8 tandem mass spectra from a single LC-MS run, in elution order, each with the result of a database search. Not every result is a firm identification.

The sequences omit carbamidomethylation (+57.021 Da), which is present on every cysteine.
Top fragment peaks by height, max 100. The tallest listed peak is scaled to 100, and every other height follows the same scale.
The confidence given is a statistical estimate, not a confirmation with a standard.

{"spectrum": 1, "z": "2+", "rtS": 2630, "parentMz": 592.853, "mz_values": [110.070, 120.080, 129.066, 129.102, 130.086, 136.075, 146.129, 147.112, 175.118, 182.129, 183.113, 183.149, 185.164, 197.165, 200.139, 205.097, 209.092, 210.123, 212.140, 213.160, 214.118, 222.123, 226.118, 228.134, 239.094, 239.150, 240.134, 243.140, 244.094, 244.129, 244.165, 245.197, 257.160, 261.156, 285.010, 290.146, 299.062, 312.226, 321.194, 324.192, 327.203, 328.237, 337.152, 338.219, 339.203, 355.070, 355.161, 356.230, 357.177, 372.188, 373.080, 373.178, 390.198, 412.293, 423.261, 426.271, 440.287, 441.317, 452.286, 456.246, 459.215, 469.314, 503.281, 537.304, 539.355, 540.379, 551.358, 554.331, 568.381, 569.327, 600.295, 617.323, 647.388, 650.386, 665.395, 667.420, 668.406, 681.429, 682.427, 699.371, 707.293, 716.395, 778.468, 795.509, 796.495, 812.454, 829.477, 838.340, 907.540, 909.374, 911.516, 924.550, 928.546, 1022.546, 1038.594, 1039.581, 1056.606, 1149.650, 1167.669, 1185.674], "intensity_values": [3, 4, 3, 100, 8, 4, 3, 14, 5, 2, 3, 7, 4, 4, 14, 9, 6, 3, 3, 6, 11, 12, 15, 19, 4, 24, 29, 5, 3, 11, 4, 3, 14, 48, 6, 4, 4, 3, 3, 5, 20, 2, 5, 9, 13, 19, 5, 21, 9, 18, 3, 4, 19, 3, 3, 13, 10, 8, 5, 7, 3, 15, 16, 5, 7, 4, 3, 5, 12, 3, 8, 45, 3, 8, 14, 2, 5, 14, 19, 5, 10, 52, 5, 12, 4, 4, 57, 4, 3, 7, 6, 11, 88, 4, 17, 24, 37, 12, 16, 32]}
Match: KQVIVNQT(+27.99)VK [likely, 75%]
Annotated peaks: y(1)+ = 147.112 | y(4)+ = 503.281 | y(5)+ = 617.323 | y(6)+ = 716.395 | y(7)+ = 829.477 | y(8)+ = 928.546 | y(9)+ = 1056.606 | b(2)+ = 257.160 | b(3)+ = 356.230 | b(4)+ = 469.314 | b(5)+ = 568.381 | b(6)+ = 682.427 | b(9)+ = 1038.594 | y(1)-H2O+ = 129.102 | y(1)-NH3+ = 130.086 | y(5)-NH3+ = 600.295 | y(6)-NH3+ = 699.371 | y(7)-NH3+ = 812.454 | y(8)-NH3+ = 911.516 | y(9)-NH3+ = 1039.581 | b(2)-H2O+ = 239.150 | b(2)-NH3+ = 240.134 | b(3)-H2O+ = 338.219 | b(3)-NH3+ = 339.203 | b(4)-NH3+ = 452.286 | b(5)-NH3+ = 551.358 | b(6)-NH3+ = 665.395 | a(3)+ = 328.237 | a(4)+ = 441.317 | int. VI-CO = 185.164 | int. QV-CO = 200.139 | int. VI = 213.160 | int. VN = 214.118 | int. QV = 228.134 | int. VIV = 312.226 | int. IVN = 327.203 | int. QT(+27.99)V = 357.177 | int. VIVN = 426.271 | int. QVIV = 440.287

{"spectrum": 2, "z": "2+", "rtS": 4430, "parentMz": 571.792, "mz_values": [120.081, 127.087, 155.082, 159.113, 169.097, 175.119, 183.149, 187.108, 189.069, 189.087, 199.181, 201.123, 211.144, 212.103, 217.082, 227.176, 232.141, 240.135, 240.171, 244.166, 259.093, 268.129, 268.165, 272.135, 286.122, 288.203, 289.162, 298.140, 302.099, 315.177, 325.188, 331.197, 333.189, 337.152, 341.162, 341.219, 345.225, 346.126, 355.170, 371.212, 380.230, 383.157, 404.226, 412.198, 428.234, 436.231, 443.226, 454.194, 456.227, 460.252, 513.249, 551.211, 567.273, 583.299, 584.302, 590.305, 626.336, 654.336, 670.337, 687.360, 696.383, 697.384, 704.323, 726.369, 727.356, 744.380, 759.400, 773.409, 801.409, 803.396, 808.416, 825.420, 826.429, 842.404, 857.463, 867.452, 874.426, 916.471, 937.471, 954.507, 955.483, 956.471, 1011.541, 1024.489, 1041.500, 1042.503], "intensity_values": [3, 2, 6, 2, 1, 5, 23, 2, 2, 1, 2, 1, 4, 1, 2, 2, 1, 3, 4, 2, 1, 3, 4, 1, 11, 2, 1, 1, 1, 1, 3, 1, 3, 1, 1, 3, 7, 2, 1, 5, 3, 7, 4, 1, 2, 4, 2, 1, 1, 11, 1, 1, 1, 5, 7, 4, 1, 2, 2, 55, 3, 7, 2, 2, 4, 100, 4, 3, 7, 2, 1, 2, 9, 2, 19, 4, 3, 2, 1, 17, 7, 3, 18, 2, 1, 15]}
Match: FRDRMFGGR via the M+1 peak [likely, 75%]
Annotated peaks: y(1)+ = 175.119 | y(2)+ = 232.141 | y(3)+ = 289.162 | y(4)+ = 436.231 | y(5)+ = 567.273 | y(3)-NH3+ = 272.135 | imm(F) = 120.081

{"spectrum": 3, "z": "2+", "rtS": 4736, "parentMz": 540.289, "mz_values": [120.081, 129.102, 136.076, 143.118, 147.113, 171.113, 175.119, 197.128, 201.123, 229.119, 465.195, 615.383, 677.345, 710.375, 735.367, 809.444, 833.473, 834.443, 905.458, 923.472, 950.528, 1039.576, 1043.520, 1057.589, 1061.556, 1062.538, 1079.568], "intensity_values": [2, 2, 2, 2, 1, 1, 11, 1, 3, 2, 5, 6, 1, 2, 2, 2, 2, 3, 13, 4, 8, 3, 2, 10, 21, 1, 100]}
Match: none found

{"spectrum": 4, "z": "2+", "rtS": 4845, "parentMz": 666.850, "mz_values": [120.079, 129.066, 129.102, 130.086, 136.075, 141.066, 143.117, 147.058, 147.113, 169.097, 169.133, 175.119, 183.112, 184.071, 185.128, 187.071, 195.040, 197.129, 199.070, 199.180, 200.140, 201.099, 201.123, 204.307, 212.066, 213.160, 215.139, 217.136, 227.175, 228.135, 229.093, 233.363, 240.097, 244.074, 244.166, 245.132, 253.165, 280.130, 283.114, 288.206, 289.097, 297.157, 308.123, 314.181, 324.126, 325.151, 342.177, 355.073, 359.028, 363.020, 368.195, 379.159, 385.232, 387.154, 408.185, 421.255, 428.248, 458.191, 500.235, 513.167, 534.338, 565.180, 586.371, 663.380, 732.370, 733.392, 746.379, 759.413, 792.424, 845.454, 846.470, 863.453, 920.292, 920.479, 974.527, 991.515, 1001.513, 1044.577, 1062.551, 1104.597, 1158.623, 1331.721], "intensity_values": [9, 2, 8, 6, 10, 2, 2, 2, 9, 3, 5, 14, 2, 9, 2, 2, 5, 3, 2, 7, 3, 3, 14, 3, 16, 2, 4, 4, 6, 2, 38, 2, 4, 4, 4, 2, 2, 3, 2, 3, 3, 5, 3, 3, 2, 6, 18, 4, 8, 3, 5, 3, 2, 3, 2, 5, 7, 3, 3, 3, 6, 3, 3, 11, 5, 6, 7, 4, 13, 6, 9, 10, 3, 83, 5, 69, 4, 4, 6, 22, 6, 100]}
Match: no confident match

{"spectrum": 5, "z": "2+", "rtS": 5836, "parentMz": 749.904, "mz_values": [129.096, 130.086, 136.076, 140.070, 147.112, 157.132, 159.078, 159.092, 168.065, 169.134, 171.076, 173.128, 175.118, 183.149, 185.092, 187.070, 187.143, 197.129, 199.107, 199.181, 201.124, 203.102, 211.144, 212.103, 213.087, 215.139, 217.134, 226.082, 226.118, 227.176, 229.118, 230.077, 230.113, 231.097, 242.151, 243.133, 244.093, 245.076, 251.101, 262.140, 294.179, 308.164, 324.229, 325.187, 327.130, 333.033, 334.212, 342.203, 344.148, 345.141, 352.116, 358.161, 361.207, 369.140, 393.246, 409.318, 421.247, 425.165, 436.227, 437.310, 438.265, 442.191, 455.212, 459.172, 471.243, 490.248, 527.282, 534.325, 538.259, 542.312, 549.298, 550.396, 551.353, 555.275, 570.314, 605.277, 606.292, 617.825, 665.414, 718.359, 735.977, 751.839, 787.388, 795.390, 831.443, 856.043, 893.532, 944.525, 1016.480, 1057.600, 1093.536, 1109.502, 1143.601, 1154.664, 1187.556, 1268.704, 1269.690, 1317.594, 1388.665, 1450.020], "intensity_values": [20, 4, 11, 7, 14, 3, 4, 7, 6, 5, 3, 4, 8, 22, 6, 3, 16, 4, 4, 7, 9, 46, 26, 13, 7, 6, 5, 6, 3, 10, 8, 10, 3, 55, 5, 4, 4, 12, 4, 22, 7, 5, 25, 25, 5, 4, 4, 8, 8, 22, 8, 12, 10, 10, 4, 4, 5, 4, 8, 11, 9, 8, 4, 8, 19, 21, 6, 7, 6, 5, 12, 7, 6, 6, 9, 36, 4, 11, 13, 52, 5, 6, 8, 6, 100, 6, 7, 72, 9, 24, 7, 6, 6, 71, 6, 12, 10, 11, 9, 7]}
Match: none found

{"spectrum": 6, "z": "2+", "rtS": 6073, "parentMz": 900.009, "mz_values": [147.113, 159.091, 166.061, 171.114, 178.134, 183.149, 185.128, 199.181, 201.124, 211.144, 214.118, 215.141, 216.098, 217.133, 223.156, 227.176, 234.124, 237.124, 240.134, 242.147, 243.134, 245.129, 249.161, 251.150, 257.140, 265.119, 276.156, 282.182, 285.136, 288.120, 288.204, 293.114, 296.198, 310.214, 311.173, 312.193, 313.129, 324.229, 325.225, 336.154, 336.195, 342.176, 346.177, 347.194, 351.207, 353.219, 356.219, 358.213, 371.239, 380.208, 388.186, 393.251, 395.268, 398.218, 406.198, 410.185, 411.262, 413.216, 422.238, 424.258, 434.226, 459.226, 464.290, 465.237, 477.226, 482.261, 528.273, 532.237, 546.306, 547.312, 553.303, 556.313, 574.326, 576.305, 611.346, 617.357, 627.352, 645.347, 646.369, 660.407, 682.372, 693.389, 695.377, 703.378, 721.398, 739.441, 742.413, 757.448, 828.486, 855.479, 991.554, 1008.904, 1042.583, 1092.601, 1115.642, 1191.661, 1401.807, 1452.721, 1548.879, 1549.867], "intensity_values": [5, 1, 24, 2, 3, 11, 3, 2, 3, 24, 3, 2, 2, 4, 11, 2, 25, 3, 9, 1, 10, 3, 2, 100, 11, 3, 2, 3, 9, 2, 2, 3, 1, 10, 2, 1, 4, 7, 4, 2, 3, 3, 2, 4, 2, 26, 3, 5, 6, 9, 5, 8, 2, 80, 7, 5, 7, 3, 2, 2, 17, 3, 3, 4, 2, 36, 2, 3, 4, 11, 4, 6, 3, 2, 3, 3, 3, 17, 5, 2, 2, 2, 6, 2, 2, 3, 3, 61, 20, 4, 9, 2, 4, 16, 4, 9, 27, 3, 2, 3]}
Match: unidentified

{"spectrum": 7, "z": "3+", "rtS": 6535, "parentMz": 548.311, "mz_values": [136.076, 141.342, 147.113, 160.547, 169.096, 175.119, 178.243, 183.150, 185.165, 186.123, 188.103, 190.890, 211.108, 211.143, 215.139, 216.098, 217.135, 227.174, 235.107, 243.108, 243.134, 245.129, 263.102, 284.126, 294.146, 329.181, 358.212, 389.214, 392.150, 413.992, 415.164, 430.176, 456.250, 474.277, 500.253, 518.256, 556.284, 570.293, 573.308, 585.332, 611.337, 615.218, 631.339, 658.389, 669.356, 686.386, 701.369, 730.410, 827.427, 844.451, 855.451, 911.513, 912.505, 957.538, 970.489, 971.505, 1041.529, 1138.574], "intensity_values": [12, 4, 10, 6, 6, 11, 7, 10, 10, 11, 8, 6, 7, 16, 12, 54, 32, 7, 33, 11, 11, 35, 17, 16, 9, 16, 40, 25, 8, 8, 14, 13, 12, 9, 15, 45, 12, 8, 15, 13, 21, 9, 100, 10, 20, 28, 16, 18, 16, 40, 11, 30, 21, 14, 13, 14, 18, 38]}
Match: TNIPFLLNVLQ(+0.98)NQK [probable, 95%]
Modifications: deamidation on Q11
Bonds covered: 10 of 13
Annotated peaks: y(1)+ = 147.113 | y(3)+ = 389.214 | y(4)+ = 518.256 | y(5)+ = 631.339 | y(6)+ = 730.410 | y(7)+ = 844.451 | y(8)+ = 957.538 | b(2)+ = 216.098 | b(3)+ = 329.181 | b(5)+ = 573.308 | b(6)+ = 686.386 | y(7)-NH3+ = 827.427 | b(6)-NH3+ = 669.356 | a(2)+ = 188.103 | a(6)+ = 658.389 | int. IP-CO = 183.150 | int. IP = 211.143 | int. LQ(+0.98)-CO = 215.139 | int. PF-CO = 217.135 | int. LL = 227.174 | int. NQ = 243.108 | int. LQ(+0.98) = 243.134 | int. PF = 245.129 | int. IPF = 358.212

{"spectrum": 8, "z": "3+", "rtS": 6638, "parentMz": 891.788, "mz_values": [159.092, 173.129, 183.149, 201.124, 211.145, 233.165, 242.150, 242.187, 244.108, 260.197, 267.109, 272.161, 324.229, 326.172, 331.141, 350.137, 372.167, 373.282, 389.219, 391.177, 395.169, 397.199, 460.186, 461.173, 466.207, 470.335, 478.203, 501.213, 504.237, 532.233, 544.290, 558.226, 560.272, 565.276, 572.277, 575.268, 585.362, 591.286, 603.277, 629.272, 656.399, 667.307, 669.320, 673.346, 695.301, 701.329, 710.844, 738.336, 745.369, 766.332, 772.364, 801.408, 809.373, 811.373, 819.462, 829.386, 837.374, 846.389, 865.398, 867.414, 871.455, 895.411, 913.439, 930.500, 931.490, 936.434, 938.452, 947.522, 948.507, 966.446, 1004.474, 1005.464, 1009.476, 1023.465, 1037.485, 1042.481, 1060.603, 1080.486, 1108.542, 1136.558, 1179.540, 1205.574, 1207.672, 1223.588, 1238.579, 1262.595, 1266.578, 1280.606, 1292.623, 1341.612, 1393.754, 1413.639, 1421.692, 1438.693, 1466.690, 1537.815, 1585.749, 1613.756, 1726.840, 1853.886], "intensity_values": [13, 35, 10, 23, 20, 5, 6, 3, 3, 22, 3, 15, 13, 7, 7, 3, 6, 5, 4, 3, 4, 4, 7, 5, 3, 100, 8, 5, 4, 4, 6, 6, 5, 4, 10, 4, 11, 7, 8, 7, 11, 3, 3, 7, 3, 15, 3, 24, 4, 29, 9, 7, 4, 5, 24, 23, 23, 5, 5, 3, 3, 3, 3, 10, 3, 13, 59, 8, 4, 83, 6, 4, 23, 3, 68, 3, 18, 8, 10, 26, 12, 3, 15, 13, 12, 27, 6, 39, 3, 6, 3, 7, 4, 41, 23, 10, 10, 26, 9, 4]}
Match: unidentified

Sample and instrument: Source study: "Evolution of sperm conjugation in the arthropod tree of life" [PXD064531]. Sample conditions: organism: Lepyronia quadrangularis; material: spermatostyles (pooled from several males); extract: SDS-PAGE gel slice, in-gel tryptic digest; fraction: gel slice 2. Digested with trypsin. Source instrument: Orbitrap Fusion Lumos.